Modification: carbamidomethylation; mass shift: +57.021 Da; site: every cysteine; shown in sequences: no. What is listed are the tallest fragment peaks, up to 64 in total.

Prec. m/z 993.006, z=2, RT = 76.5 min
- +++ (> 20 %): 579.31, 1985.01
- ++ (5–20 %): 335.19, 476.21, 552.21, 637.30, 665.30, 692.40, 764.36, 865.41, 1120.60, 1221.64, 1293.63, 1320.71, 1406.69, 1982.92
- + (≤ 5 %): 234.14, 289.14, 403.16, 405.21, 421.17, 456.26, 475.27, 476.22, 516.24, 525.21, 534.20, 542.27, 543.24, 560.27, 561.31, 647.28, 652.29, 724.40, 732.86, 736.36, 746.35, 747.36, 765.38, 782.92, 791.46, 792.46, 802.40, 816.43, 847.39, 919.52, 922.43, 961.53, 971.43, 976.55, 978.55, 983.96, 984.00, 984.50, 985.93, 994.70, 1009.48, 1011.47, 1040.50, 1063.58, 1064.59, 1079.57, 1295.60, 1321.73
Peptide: TGFDMIVTGSGQVIPFTKS
Posterior probability: 99%
Mods: none
Molecular formula: C89H141N21O28S
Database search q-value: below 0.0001
Protein match: Aminopeptidase N-like protein peptidase family M1 (Fjoh_3437, A5FEB2)
Annotation:
234.14  y2
335.19  y3
403.16  b4-H2O
421.17  b4
534.20  b5-H2O
552.21  b5
561.31  y5-H2O
579.31  y5
637.30  a6
647.28  b6-H2O
665.30  b6
692.40  y6
736.36  a7
746.35  b7-H2O
764.36  b7
782.92  y15^2+
791.46  y7
792.46  y7 M+1
847.39  b8-H2O
865.41  b8
919.52  y8
922.43  b9
976.55  y9
984.00  parent-H2O^2+
984.50  parent-NH3^2+
1009.48  b10
1063.58  y10
1120.60  y11
1221.64  y12
1293.63  b13
1320.71  y13
1406.69  b14
1985.01  parent

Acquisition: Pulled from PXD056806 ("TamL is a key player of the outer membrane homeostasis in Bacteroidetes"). The analysed material came from Flavobacterium johnsoniae. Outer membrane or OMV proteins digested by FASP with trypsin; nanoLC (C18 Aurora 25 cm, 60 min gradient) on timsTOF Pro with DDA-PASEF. Sample details: medium: CYE medium. The sample was digested using trypsin. Measured on timsTOF Pro.